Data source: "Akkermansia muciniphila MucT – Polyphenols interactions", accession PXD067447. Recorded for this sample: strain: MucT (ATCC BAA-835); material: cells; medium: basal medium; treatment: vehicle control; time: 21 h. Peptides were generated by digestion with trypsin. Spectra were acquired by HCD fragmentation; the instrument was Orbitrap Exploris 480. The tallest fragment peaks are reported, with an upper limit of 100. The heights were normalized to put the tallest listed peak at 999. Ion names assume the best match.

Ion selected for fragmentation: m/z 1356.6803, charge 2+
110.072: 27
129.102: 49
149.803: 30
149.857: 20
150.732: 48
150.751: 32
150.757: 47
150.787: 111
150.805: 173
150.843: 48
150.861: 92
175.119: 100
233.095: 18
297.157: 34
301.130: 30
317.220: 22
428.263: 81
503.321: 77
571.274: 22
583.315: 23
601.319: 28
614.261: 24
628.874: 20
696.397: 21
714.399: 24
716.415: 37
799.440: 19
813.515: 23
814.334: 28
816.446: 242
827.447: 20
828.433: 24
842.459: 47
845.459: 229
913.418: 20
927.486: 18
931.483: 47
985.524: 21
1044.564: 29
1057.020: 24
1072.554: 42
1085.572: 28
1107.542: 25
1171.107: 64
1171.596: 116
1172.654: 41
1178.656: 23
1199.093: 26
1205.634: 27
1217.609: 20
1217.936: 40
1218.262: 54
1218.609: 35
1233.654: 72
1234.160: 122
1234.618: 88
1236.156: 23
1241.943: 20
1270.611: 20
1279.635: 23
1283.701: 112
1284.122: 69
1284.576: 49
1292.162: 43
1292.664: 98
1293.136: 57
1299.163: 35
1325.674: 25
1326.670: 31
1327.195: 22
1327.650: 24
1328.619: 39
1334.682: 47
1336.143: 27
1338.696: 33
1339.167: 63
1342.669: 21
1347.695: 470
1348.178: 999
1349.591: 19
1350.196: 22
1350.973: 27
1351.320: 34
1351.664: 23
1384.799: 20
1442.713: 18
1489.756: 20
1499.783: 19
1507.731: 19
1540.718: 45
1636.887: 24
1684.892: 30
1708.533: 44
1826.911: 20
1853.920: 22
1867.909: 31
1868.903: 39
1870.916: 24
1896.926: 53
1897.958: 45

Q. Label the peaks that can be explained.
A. 110.072 = immonium H; 129.102 = y1-H2O; 297.157 = int(PAQ); 301.130 = int(YH); 317.220 = y3; 503.321 = y5; 571.274 = int(PTDSVA); 601.319 = y6-NH3; 614.261 = b6; 814.334 = b8; 816.446 = y8; 913.418 = b9; 931.483 = y9; 1044.564 = y10; 1085.572 = y20++; 1172.654 = y11; 1233.654 = y23++; 1234.160 = y23++ 13C; 1299.163 = y24++; 1347.695 = precursor-H2O++; 1348.178 = precursor-NH3++; 1384.799 = y13; 1540.718 = b14; 1636.887 = y15; 1896.926 = b17

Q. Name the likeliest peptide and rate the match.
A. DMPAQAAEVYHDLVKLDPTDSVAVK
P(correct): 99%

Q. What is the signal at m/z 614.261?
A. The m/z 614.261 peak is b6, meaning the first 6 residues (DMPAQA), charge 1+.

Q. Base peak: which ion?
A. At m/z 1348.178: precursor-NH3++, corresponding to the whole peptide after loss of ammonia.

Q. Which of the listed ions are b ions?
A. b6, b8, b9, b14 and b17.

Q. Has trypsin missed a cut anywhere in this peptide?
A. 1 missed: after K15.